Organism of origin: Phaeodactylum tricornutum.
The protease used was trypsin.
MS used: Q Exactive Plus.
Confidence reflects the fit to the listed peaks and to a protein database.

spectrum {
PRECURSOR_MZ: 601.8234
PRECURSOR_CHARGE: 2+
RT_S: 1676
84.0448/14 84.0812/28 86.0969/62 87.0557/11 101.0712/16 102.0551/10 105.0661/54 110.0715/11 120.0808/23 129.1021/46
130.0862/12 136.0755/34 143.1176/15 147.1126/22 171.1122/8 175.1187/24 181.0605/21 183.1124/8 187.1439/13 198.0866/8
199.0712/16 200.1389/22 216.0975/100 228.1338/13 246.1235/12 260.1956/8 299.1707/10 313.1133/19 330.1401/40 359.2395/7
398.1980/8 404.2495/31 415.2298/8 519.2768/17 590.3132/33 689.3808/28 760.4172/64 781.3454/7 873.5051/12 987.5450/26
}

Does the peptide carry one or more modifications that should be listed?
No modifications to list.

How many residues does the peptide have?
12 amino acid residues.

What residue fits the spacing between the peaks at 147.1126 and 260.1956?
The step is 113.0830; leucine or isoleucine (L/I) has residue mass 113.0841 and matches it.

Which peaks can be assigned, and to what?
b2 216.0975; y8 760.4172; immonium L/I 86.0969; y1-H2O 129.1021; b3 330.1401; y6 590.3132; y4 404.2495; immonium K-NH3 84.0812; y7 689.3808; y10 987.5450; y1 147.1126; int(NI-CO) 200.1389; b3-NH3 313.1133; y5 519.2768; b2-NH3 199.0712; immonium Q 101.0712; int(AV-CO) 143.1176; immonium Q-NH3 84.0448; int(NI) 228.1338; y1-NH3 130.0862; y9 873.5051; immonium N 87.0557; int(NIA) 299.1707; b2-H2O 198.0866; int(AV) 171.1122; y2 260.1956

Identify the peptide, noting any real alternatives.
SQNIAVADGSLK
Assignment confidence: very high

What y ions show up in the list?
y1, y2, y4, y5, y6, y7, y8, y9 and y10.

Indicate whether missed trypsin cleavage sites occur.
None present.